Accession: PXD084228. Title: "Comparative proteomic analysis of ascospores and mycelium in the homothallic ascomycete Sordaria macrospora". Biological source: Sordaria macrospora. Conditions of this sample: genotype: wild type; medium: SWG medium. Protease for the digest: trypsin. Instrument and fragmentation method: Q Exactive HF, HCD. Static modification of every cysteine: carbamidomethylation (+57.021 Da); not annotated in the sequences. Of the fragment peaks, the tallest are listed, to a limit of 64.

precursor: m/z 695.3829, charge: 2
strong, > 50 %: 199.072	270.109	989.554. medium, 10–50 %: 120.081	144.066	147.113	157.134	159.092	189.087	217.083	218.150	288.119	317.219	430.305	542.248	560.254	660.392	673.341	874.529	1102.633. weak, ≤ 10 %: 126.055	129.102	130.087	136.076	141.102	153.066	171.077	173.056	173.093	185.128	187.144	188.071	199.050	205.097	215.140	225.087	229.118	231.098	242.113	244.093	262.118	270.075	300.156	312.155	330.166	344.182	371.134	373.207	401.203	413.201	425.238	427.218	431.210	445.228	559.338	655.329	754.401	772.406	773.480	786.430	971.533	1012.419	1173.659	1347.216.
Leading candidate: DTAIDTLTEIVAK
How sure: 99%
Mods: none
Theoretical neutral mass: 1388.7399 Da
Cleavages seen: 11 of 12
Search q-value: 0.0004
Source protein: Exportin-T (SMACR_02296, A0A8S8ZLK7)
Taxon: Sordaria macrospora
Precursor neutral mass: 1388.751 Da
Stretches of unproven order: D1-T2
Identified fragments: 199.072 b2-H2O | 270.109 b3-H2O | 989.554 y9 | 288.119 b3 | 217.083 b2 | 189.087 a2 | 660.392 y6 | 157.134 internal AI-CO | 1102.633 y10 | 317.219 y3 | 218.150 y2 | 874.529 y8 | 430.305 y4 | 147.113 y1 | 344.182 internal LTE | 773.480 y7 | 129.102 y1-H2O | 312.155 internal IDT-H2O | 300.156 internal AID | 401.203 b4 | 185.128 internal AI | 330.166 internal IDT | 559.338 y5 | 231.098 internal TE | 373.207 a4 | 1173.659 y11 | 130.087 y1-NH3 | 971.533 y9-H2O | 445.228 internal TLTE | 229.118 internal ID | 215.140 internal TL | 173.093 internal TA | 187.144 internal TL-CO